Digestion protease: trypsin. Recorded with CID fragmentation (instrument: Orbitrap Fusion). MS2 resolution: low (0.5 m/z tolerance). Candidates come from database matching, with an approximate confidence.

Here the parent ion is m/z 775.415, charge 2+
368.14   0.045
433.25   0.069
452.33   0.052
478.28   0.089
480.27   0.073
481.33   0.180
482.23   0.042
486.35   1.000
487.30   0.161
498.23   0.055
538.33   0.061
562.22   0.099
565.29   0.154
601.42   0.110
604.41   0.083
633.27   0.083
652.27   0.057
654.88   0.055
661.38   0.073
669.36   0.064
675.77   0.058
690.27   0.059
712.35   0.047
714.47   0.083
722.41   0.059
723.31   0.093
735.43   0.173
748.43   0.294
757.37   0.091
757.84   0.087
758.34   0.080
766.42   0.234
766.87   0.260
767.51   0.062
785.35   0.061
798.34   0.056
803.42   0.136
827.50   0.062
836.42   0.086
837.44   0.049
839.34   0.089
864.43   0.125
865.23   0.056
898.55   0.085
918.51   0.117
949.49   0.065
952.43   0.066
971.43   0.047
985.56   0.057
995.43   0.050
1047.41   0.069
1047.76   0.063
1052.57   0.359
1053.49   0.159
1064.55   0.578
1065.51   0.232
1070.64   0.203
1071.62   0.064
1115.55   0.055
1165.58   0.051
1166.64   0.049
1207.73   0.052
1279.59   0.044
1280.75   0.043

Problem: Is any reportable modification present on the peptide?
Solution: Negative.

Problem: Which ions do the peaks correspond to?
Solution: 452.33 a5; 480.27 b5; 486.35 y4; 487.30 y4 13C; 601.42 y5; 604.41 y11^2+; 652.27 b7; 654.88 y12^2+; 714.47 y6; 723.31 b8; 766.42 parent-H2O^2+; 827.50 y7; 836.42 b9; 837.44 b9 13C; 898.55 y8; 949.49 b10; 1052.57 y10-H2O; 1053.49 y10-H2O 13C; 1064.55 b11; 1065.51 b11 13C; 1070.64 y10; 1071.62 y10 13C; 1207.73 y11

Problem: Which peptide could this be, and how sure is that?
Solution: {"VAATHGDAILDPLTR": "99%"}

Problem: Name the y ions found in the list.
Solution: y4, y5, y6, y7, y8, y10, y11 and y12.

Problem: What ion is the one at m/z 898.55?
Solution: Ion: y8. m/z: 898.55. Corresponds to the last 8 residues (AILDPLTR), charge 1+.

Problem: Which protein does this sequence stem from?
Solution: Amidophosphoribosyltransferase (AB1Y20_022375, A0AB34JIM6), residues 171 to 185.

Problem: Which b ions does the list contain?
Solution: b5, b7, b8, b9, b10 and b11.